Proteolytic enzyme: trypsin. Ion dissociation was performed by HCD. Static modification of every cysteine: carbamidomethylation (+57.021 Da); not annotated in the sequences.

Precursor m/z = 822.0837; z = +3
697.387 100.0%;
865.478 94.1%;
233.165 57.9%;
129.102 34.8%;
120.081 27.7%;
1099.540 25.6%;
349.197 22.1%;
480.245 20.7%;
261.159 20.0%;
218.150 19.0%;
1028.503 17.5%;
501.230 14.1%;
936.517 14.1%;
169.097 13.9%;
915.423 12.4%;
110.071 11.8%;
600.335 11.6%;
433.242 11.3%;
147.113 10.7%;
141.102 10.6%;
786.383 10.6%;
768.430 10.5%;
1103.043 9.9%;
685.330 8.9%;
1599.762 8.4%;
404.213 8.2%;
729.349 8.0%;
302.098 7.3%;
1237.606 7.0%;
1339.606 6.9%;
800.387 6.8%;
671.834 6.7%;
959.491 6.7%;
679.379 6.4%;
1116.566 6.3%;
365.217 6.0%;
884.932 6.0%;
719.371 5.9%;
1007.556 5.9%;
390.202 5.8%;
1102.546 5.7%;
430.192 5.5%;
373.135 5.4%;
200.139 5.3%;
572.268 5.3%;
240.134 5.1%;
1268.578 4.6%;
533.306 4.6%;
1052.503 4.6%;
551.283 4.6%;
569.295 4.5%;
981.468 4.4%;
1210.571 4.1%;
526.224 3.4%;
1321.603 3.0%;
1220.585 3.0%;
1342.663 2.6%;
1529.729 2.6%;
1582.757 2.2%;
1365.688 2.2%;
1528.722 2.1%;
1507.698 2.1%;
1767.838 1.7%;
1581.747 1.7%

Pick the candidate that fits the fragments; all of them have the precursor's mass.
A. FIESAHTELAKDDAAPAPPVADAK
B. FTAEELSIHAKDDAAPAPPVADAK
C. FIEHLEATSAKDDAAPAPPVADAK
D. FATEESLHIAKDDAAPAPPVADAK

Answer: A, FIESAHTELAKDDAAPAPPVADAK. The number of matched b and y ions is 28 for A, 23 for B, 26 for C and 24 for D.

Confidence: very strong
Identified fragments: {"697.387": "y7+", "865.478": "y9+", "233.165": "a2+", "129.102": "y1-H2O+", "120.081": "imm F", "1099.540": "b10+", "349.197": "y7++", "480.245": "int PPVAD", "261.159": "b2+", "218.150": "y2+", "1028.503": "b9+", "936.517": "y10+", "169.097": "int AP", "915.423": "b8+", "110.071": "imm H", "600.335": "y6+", "433.242": "y9++", "147.113": "y1+", "141.102": "int AP-CO", "786.383": "b7+", "768.430": "y8+", "1103.043": "y22++ 13C", "685.330": "b6+", "1599.762": "b15+", "404.213": "y4+", "729.349": "b13++", "302.098": "int DDA", "1237.606": "y13+", "800.387": "b15++", "671.834": "b12++", "679.379": "y7-H2O+", "365.217": "int APPV", "1007.556": "y11+", "390.202": "b3+", "1102.546": "y22++", "430.192": "int AKDD", "373.135": "int DDAA", "200.139": "y2-H2O+", "240.134": "int AAP", "533.306": "int PAPPVA", "551.283": "int PPVADA", "1220.585": "y13-NH3+", "1342.663": "b12+", "1529.729": "b14+ 13C", "1582.757": "b15-H2O+ 13C", "1365.688": "y14+", "1528.722": "b14+", "1767.838": "b17+", "1581.747": "b15-H2O+"}